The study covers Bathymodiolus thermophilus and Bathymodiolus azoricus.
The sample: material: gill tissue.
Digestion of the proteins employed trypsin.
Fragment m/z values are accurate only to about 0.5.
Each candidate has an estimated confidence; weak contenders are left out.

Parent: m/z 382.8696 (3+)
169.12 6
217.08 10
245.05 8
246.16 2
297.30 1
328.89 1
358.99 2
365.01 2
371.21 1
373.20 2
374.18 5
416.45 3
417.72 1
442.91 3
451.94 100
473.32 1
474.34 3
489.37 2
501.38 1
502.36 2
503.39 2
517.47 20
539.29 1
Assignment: IMADKDGGIAR [0.99]
Modified residues: none
Monoisotopic mass: 1145.5863 Da
Share of listed intensity explained: 77%
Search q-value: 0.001
Precursor neutral mass: 1145.587 Da
Marked peaks: a(2) at 217.08, b(2) at 245.05, y(9)^2 at 451.94, y(10)^2 at 517.47